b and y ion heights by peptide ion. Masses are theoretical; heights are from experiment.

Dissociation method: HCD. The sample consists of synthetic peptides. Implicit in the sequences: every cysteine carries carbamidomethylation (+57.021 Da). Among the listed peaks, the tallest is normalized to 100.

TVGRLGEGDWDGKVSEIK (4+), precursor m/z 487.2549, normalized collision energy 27
147.113	4	y1
201.123	8	b2
260.197	10	y2
288.174	1	y5 2+
292.679	1	b6 2+
352.221	1	y6 2+
380.732	9	y7 2+
389.239	1	y3
411.875	1	y11 3+
414.246	1	b4
438.245	1	y8 2+
443.225	1	b9 2+
476.271	2	y4
531.285	7	y9 2+
563.625	1	y15 3+
575.340	4	y5
582.632	100	y16 3+
584.352	1	b6
588.798	1	y10 2+
593.778	1	b11 2+
615.655	21	y17 3+
617.309	3	y11 2+
681.830	1	y12 2+
686.336	2	b13 2+
703.435	1	y6
710.341	1	y13 2+
713.394	1	b7
760.456	2	y7
766.883	1	y14 2+
779.386	1	b15 2+
843.908	1	b16 2+
875.483	2	y8
885.442	1	b9

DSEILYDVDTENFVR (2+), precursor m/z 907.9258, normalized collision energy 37
175.119	30	y1
203.066	23	b2
274.187	9	y2
332.109	100	b3
421.256	7	y3
445.193	34	b4
535.299	27	y4
558.277	3	b5
664.341	9	y5
765.389	77	y6
836.367	1	b7
880.416	33	y7
935.436	1	b8
979.484	54	y8
1094.511	56	y9
1257.575	71	y10
1370.659	43	y11
1483.743	4	y12

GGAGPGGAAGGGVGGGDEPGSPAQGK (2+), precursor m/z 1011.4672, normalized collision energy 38
147.113	5	y1
186.087	6	b3
204.134	16	y2
243.109	10	b4
332.193	22	y3
340.162	13	b5
397.183	16	b6
403.230	13	y4
454.204	11	b7
500.283	100	y5
525.242	16	b8
587.315	12	y6
596.279	7	b9
644.336	6	y7
741.389	68	y8
767.343	4	b12
870.432	8	y9
1099.501	3	y12
1156.523	7	y13
1312.613	2	y15
1369.634	3	y16
1426.656	7	y17
1497.693	3	y18

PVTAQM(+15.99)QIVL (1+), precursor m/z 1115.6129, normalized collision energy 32
197.128	16	b2
298.176	40	b3
369.213	32	b4
497.272	81	b5
619.348	5	y5
644.307	51	b6
772.366	100	b7
885.450	100	b8
984.518	37	b9

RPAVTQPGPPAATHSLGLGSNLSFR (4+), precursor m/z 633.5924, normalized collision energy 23
175.119	1	y1
263.161	4	b5 2+
325.198	2	b3
327.190	12	b6 2+
375.716	11	b7 2+
404.227	24	b8 2+
409.219	6	y3
424.267	19	b4
452.754	12	b9 2+
522.303	3	y4
525.314	12	b5
536.799	2	b11 2+
546.962	1	b17 3+
575.641	63	y17 3+
626.999	100	y19 3+
636.346	4	y5
644.344	2	y12 2+
653.373	94	b6
723.378	4	y6
730.386	3	y14 2+
736.390	2	y22 3+
765.905	4	y15 2+
780.400	10	y7
791.428	3	b16 2+
807.447	44	b8
814.431	59	y16 2+
819.939	4	b17 2+
862.958	64	y17 2+
876.481	3	b18 2+
891.468	20	y18 2+
893.484	2	y8
939.995	76	y19 2+
950.505	5	y9
1063.589	2	y10

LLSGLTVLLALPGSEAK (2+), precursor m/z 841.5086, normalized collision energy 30
147.113	11	y1
218.150	5	y2
227.175	34	b2
314.207	10	b3
371.229	27	b4
484.313	7	b5
585.361	7	b6
588.299	100	y6
684.429	15	b7
701.383	41	y7
772.420	45	y8
797.513	7	b8
885.504	48	y9
998.588	50	y10
1097.656	21	y11
1198.704	24	y12
1455.842	8	y15

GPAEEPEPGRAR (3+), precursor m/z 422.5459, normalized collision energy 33
155.081	34	b2
175.119	12	y1
226.119	13	b3
278.669	45	y5 2+
391.717	92	y7 2+
456.238	33	y8 2+
520.760	49	y9 2+
556.278	100	y10 2+
782.427	9	y7

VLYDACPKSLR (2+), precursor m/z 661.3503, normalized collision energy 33
175.119	26	y1
213.160	100	b2
288.203	5	y2
300.695	5	y5 2+
375.235	10	y3
376.223	3	b3
380.710	9	y6 2+
416.229	14	y7 2+
473.742	19	y8 2+
474.236	8	b8 2+
491.250	6	b4
503.330	4	y4
555.274	71	y9 2+
562.287	3	b5
600.383	70	y5
611.816	35	y10 2+
760.413	34	y6
831.451	55	y7
946.477	68	y8
947.466	21	b8
1034.498	2	b9
1109.541	89	y9
1222.625	6	y10

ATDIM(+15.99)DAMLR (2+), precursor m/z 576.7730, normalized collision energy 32
173.092	22	b2
175.119	13	y1
288.119	51	b3
288.203	9	y2
376.675	5	y6 2+
401.203	8	b4
419.243	5	y3
433.217	7	y7 2+
490.281	11	y4
490.731	2	y8 2+
541.254	2	y9 2+
605.308	21	y5
752.343	100	y6
865.427	23	y7
980.454	38	y8

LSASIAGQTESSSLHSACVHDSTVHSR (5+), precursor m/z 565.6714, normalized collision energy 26
201.123	18	b2
272.160	11	b3
359.193	8	b4
399.210	2	y3
469.726	6	y8 2+
472.277	7	b5
498.229	3	y13 3+
564.934	11	y15 3+
593.945	15	y16 3+
622.955	77	y17 3+
634.794	7	y11 2+
665.969	49	y18 3+
678.310	21	y12 2+
686.358	9	y6
699.652	100	y19 3+
742.338	6	y20 3+
746.839	15	y13 2+
761.345	27	y21 3+
785.024	27	y22 3+
801.385	11	y7
846.897	4	y15 2+
890.413	7	y16 2+
933.929	12	y17 2+
938.444	3	y8
998.451	7	y18 2+
1048.974	3	y19 2+

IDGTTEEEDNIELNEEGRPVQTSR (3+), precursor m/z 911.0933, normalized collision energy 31
175.119	12	y1
229.118	31	b2
262.151	4	y2
286.140	21	b3
387.187	6	b4
450.754	16	y8 2+
515.275	6	y9 2+
579.797	6	y10 2+
636.818	19	y11 2+
687.378	24	y6
693.360	38	y12 2+
757.882	47	y13 2+
814.424	34	y14 2+
871.445	100	y15 2+
900.501	9	y8
928.958	72	y16 2+
993.480	85	y17 2+
1029.544	4	y9
1058.001	91	y18 2+
1122.522	62	y19 2+
1173.046	79	y20 2+
1223.570	13	y21 2+
1252.081	36	y22 2+
1309.594	32	y23 2+

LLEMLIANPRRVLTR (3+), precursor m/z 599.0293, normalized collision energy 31
175.119	72	y1
227.175	30	b2
356.218	24	b3
541.831	14	y9 2+
598.373	21	y10 2+
654.915	28	y11 2+
720.435	37	y12 2+
784.464	28	b7
784.956	100	y13 2+
841.498	29	y14 2+